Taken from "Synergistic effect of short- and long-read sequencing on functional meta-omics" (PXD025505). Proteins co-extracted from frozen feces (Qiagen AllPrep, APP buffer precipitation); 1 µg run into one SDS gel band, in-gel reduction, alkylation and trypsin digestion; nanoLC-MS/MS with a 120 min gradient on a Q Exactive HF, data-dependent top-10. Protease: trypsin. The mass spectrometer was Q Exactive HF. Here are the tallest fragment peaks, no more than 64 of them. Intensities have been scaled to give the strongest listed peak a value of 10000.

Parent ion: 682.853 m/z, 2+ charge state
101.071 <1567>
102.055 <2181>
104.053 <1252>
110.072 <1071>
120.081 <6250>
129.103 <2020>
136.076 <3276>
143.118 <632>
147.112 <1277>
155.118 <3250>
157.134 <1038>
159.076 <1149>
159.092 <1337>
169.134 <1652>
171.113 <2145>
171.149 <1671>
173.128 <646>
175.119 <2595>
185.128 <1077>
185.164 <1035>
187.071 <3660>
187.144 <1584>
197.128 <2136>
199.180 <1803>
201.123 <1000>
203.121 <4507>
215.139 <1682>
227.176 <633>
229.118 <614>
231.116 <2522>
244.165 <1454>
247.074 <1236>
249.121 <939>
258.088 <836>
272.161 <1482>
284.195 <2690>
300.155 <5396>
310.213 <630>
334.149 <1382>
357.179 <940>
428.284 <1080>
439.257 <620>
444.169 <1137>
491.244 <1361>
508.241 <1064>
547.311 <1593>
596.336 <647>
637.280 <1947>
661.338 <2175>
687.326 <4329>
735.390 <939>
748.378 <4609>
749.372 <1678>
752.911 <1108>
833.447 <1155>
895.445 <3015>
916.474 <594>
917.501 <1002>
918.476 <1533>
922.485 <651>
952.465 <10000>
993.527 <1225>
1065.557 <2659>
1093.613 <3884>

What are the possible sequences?
GEILGFSGLMGAGR
Assignment confidence: 99%
Competing matches: none

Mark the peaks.
imm E (102.055) | imm M (104.053) | imm F (120.081) | a2 (159.076) | y1 (175.119) | b2 (187.071) | a3 (272.161) | int ILG (284.195) | b3 (300.155) | y5 (491.244) | y7 (661.338) | y8 (748.378) | y9 (895.445) | y10 (952.465) | y11 (1065.557)

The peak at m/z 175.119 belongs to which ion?
The m/z 175.119 peak is y1, meaning the last residue (R), charge 1+.